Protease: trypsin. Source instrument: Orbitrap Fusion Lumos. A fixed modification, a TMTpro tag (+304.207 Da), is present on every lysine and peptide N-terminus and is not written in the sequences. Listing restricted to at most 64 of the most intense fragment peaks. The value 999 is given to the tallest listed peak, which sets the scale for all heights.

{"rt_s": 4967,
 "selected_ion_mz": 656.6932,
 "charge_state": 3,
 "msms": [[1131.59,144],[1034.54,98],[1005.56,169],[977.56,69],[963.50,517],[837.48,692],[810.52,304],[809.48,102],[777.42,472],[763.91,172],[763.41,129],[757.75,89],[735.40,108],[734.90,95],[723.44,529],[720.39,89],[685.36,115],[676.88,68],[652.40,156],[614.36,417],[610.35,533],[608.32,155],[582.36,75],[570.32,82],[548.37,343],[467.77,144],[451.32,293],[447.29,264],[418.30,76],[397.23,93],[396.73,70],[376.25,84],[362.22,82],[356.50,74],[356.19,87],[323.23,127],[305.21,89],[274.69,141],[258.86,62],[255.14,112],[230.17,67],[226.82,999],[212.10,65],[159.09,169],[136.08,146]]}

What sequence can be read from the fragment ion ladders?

With a charge of 3+, the precursor at m/z 656.6932 amounts to 1967.058 Da as a neutral molecule.

y series, C-terminal residue first, counted from water plus a proton (19.018):
y? 614.36: +595.34 = a gap, left open
y? 777.42: +163.06 = Y
y? 963.50: +186.08 = W
y? 1034.54: +71.04 = A
y? 1131.59: +97.05 = P
Difference between MH+ and the last y ion: 836.48 = a gap, left open

b series | from N-terminus | start H+ (1.007):
b1 376.25: +375.24 = A with the terminal +304.21
b2 447.29: +71.04 = A
b3 610.35: +163.06 = Y
b4 723.44: +113.09 = L/I
b5 837.48: +114.04 = N
b7 1005.56: +168.08 = a gap that could be A + P

These steps get as far as AAYLNPAWY(595.34 Da), leaving the gaps open. L = Leu or Ile.

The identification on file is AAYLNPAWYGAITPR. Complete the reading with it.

- GAITPR: calculated 595.344, observed 595.34
Calculated mass 1967.059 Da; observed 1967.058 Da.

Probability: 99%
Fragment assignments: 837.48 b5, 610.35 b3, 723.44 b4, 963.50 y8, 777.42 y7, 614.36 y6, 447.29 b2, 1005.56 b7, 159.09 immonium W, 136.08 immonium Y, 1131.59 y10, 255.14 y2-NH3, 809.48 a5, 1034.54 y9, 305.21 whole tag, 356.19 y3-NH3, 376.25 b1, 212.10 int(NP)